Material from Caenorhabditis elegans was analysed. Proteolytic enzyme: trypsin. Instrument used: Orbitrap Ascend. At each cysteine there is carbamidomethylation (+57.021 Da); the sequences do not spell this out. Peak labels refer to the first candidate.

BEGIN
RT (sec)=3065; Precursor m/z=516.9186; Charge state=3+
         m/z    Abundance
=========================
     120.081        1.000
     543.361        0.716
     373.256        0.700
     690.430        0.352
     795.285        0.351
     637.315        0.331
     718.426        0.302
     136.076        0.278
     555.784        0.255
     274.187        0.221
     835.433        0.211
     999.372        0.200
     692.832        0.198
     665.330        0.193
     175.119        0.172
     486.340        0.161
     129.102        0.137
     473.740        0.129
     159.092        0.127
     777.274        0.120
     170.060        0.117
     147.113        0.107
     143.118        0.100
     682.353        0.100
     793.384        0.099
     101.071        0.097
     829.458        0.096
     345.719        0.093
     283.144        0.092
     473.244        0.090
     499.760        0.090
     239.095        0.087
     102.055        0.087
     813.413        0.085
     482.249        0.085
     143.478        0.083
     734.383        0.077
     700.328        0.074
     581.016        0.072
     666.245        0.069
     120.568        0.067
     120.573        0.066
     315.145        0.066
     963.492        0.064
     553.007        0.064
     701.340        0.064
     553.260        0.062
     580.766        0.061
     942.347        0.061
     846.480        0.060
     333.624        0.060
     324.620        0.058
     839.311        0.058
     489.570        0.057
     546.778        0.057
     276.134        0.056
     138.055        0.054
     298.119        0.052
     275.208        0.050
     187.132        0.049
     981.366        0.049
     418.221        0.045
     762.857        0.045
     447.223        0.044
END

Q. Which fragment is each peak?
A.
147.113	y(1)
275.208	y(2)
734.383	y(6)
835.433	y(7)
418.221	y(7)++
963.492	y(8)
482.249	y(8)++
555.784	y(9)++
637.315	y(10)++
701.340	y(11)++
276.134	b(2)
129.102	y(1)-H2O
473.244	y(8)-H2O++
473.740	y(8)-NH3++
546.778	y(9)-H2O++
101.071	Imm-Q
102.055	Imm-E
120.081	Imm-F
136.076	Imm-Y

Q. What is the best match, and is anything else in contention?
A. FQYFQTCEAVKK (strong, 90%)

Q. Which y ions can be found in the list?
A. y1, y2, y6, y7, y8, y9, y10 and y11.